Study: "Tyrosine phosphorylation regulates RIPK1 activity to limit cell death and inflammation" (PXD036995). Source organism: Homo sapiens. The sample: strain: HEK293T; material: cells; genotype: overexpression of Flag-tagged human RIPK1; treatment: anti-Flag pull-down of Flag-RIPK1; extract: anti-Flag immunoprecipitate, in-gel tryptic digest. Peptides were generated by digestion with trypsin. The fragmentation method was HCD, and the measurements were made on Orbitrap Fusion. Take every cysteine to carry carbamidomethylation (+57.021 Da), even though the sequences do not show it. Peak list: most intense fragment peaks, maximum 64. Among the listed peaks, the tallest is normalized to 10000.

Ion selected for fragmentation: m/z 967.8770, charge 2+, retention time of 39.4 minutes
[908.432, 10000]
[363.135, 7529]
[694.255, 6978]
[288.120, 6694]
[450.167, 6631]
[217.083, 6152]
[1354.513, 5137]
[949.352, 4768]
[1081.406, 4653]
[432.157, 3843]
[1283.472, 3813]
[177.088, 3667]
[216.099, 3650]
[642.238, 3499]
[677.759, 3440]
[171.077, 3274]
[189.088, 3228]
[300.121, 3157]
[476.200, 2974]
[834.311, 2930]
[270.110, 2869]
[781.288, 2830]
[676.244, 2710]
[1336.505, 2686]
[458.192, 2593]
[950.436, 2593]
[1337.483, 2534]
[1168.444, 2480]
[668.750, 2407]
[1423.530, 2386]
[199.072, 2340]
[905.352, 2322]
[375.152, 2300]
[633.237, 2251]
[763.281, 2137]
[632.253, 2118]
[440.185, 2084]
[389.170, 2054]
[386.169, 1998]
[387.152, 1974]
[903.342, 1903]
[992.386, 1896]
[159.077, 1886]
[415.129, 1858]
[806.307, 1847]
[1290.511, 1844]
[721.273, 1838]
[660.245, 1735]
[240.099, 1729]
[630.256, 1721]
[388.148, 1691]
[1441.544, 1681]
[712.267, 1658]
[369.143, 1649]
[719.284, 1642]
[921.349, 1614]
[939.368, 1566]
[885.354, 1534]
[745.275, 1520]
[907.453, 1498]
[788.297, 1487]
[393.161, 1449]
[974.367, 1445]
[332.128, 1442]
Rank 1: SGAM(ox)SPM(ox)SWNSDASTSEAS
Est. probability: 0.99
Formula: C75H115N21O35S2; Calculated monoisotopic mass: 1933.7306 Da; Precursor error: +4.6 ppm; Cleavages seen: 12 of 18; Source protein: FAS-associated death domain protein (FADD, Q13158); Protein positions: 190-208; Protein's organism: Homo sapiens; Neutral mass: 1933.739 Da
Fragment assignments: 177.088 (y2), 393.161 (y4), 216.099 (b3), 363.135 (b4), 450.167 (b5), 694.255 (b7), 781.288 (b8), 1081.406 (b10), 1168.444 (b11), 1283.472 (b12), 1354.513 (b13), 1441.544 (b14), 159.077 (y2-18), 288.120 (y3-18), 375.152 (y4-18), 476.200 (y5-18), 386.169 (b5-64), 432.157 (b5-18), 630.256 (b7-64), 676.244 (b7-18), 763.281 (b8-18), 949.352 (b9-18), 1290.511 (b13-64), 1336.505 (b13-18), 1337.483 (b13-17), 1423.530 (b14-18), 171.077 (internal ST-18), 189.088 (internal ST), 199.072 (internal SE-18), 217.083 (internal SE), 332.128 (internal M(ox)SP), 388.148 (internal NSDA), 389.170 (internal TSEA), 632.253 (internal PM(ox)SWN), 719.284 (internal PM(ox)SWNS)